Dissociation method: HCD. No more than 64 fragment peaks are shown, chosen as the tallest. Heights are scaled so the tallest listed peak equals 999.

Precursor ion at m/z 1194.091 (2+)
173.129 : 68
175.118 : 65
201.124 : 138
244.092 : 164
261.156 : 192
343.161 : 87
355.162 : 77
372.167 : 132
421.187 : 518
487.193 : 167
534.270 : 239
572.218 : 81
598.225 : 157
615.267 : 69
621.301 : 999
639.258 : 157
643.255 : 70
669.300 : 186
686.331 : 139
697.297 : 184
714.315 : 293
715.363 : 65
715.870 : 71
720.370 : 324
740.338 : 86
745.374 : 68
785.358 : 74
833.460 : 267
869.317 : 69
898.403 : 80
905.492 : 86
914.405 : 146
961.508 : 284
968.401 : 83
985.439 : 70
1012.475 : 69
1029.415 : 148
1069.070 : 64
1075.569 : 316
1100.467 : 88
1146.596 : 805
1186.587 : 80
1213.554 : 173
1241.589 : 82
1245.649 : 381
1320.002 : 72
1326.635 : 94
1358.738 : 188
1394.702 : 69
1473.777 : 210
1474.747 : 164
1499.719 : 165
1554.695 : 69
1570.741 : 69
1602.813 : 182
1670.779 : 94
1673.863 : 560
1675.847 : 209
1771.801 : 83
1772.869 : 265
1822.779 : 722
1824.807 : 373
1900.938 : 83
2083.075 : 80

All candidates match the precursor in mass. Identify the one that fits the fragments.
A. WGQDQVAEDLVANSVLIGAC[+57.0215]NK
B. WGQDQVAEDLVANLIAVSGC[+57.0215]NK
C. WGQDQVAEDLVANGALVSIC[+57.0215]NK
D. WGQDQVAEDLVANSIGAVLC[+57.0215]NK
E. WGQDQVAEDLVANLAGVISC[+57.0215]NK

C. Matched ions (b and y): 17 for A, 17 for B, 22 for C, 18 for D and 19 for E.

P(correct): 99%
Explained peaks:
* 261.16 = y2
* 421.19 = y3
* 534.27 = y4
* 621.30 = y5
* 720.37 = y6
* 833.46 = y7
* 961.51 = y9
* 1075.57 = y10
* 1146.60 = y11
* 1245.65 = y12
* 1358.74 = y13
* 1473.78 = y14
* 1602.81 = y15
* 1673.86 = y16
* 372.17 = b3
* 487.19 = b4
* 714.32 = b6
* 785.36 = b7
* 914.41 = b8
* 1029.42 = b9
* 1241.59 = b11
* 1554.70 = b15
* 598.23 = b5-17
* 697.30 = b6-17
* 173.13 = internal SI-28
* 201.12 = internal SI
* 244.09 = internal QD
* 343.16 = internal DQV